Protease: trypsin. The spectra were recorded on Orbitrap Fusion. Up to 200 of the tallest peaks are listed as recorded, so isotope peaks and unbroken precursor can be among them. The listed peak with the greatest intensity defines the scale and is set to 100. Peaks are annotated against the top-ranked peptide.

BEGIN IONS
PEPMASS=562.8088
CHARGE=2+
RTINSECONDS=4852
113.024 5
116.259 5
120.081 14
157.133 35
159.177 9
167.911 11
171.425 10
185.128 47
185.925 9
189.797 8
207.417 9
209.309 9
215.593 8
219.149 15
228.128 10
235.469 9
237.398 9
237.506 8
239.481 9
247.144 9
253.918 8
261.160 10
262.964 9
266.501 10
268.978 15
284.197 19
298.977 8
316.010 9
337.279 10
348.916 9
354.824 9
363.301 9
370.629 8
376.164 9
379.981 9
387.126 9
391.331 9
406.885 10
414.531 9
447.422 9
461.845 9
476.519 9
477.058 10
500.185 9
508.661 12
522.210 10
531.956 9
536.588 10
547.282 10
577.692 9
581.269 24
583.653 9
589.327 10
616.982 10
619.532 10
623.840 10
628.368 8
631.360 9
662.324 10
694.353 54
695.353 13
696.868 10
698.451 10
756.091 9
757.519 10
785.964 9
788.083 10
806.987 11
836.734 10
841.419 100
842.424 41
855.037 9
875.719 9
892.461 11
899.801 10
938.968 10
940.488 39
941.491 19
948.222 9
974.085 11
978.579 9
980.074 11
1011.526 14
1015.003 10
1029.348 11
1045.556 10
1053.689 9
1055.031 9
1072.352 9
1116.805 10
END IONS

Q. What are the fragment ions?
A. [(120.081, "imm F"), (157.133, "a2"), (185.128, "b2"), (284.197, "b3"), (581.269, "y4"), (694.353, "y5"), (695.353, "y5 iso1"), (841.419, "y6"), (842.424, "y6 iso1"), (940.488, "y7"), (941.491, "y7 iso1"), (1011.526, "y8")]

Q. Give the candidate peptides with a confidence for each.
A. LAVFIDRYQ
Est. probability: 0.99

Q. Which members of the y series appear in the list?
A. y4, y5, y6, y7 and y8.

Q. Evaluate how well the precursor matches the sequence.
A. Calculation gives m/z 562.8086, hence an error of +0.4 ppm.

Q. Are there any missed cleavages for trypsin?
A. Number missed: 1, directly after R7.